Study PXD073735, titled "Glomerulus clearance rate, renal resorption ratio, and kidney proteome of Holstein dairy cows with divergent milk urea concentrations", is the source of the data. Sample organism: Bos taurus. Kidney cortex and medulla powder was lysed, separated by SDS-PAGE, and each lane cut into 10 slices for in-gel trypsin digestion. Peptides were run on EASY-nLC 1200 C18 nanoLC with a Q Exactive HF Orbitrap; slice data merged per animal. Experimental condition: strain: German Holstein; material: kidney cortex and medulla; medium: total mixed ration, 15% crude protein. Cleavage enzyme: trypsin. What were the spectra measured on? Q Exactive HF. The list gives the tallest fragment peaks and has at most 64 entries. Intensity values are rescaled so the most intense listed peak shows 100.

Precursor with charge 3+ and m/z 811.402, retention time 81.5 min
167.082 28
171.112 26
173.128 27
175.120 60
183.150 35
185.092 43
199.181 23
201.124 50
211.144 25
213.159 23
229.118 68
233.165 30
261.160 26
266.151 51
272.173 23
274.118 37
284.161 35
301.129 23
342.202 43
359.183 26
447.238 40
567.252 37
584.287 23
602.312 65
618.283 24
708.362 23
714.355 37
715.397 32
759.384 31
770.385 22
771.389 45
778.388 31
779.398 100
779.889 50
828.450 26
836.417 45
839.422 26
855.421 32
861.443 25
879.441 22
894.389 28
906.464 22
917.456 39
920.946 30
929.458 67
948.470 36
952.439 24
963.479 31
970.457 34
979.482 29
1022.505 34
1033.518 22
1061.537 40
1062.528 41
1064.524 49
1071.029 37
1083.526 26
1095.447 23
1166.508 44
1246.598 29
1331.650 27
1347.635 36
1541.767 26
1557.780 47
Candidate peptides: {"GSFPSVWNPITYLDHNNLW[Oxidation]R": 0.60, "GSFPSVWNPITYLDH[Oxidation]NNLWR": 0.15, "something unlisted": 0.25}
Positional isomers that this scan does not fully resolve.
Precursor neutral mass: 2431.184 Da
What each peak is (best match): 779.398 [y12²⁺]; 929.458 [y14²⁺]; 175.120 [y1]; 266.151 [internal PSV-H2O]; 1557.780 [y12]; 836.417 [y13²⁺]; 1062.528 [y17-NH3²⁺]; 274.118 [b3-H2O]; 1071.029 [y17²⁺]; 714.355 [y17³⁺]; 1347.635 [y10]; 284.161 [internal PSV]; 1022.505 [y16²⁺]; 970.457 [y7]; 855.421 [y6]; 920.946 [y14-NH3²⁺]; 1246.598 [y9]; 1331.650 [b12-H2O]; 359.183 [y2-H2O]; 1083.526 [y8]; 952.439 [y7-H2O]; 584.287 [internal PSVWN]; 770.385 [y12-H2O²⁺]